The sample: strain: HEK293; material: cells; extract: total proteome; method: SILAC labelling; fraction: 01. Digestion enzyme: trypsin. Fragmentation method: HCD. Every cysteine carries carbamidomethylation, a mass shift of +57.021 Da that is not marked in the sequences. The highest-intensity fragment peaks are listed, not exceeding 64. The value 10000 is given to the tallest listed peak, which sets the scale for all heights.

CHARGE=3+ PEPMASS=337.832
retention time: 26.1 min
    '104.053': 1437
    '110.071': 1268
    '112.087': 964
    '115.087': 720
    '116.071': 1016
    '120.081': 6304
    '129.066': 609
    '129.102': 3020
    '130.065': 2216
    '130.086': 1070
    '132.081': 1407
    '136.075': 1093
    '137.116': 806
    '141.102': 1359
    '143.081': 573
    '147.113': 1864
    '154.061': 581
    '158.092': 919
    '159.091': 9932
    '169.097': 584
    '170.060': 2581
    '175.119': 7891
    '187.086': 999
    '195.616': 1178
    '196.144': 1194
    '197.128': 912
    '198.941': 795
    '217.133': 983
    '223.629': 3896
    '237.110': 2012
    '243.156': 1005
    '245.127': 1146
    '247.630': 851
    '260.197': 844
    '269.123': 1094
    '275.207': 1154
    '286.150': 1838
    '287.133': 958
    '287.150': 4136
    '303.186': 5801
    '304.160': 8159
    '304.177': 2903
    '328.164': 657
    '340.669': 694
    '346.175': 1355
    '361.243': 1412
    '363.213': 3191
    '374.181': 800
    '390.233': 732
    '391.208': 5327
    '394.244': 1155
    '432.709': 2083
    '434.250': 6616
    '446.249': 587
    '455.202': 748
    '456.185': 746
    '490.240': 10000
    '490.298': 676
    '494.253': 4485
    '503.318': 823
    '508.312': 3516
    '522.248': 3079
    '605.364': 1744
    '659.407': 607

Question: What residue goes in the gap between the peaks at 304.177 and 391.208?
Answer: The residue matching the gap of 87.031 is serine (S), residue mass 87.032.

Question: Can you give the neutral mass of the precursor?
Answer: With 1.00728 as the proton mass, (m/z − 1.00728) × 3 = 1010.474 Da.

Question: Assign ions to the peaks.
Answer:
- y_1 +R, 175.119
- y_2 +E, 304.160
- y_3 +W, 490.240
- y_6++ +RSM, 432.709
- b_2 +FR, 304.177
- b_3 +S, 391.208
- b_4 +M, 522.248
- y_1-NH3, 158.092
- y_2-H2O, 286.150
- y_2-NH3, 287.133
- y_3-NH3++, 237.110
- b_2-NH3, 287.150
- b_3-NH3, 374.181
- a_3, 363.213
- a_4, 494.253
- Imm-M, 104.053
- Imm-R-NH3, 112.087
- Imm-F, 120.081
- Imm-W, 159.091

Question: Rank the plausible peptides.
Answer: FRSMWER, probability 0.99

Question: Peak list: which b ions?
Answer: b2, b3 and b4.

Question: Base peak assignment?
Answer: That's y_3 at m/z 490.240, in other words the last 3 residues (WER), charge 1+.

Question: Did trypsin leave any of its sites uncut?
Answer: Yes; the enzyme missed 1, after R2.